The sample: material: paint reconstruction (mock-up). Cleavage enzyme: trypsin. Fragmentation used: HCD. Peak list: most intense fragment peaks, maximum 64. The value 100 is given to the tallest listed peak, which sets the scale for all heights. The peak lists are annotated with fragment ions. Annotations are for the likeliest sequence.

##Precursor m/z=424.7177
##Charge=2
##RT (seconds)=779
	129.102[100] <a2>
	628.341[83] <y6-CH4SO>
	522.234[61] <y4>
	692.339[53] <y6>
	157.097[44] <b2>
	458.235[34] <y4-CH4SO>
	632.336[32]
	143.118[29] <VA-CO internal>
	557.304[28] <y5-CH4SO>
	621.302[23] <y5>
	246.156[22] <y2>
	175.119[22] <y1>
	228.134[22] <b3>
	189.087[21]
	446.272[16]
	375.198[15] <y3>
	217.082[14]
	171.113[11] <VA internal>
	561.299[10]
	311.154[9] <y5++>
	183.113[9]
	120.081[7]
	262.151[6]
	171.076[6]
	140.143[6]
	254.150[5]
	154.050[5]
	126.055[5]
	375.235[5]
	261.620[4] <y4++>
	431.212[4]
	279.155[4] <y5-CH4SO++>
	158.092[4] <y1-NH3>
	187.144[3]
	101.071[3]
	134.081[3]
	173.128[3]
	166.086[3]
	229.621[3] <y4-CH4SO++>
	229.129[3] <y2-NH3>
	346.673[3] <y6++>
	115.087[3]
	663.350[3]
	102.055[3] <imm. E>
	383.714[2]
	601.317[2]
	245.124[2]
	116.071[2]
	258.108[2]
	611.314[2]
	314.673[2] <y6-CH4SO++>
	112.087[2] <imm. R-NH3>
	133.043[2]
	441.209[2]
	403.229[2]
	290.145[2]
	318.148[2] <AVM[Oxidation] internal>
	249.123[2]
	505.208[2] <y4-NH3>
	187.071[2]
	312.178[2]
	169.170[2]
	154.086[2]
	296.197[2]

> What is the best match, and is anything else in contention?
GVAVM[Oxidation]EAR, probability 0.99

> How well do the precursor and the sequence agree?
Referenced to the computed m/z of 424.7184, the error is -1.6 ppm.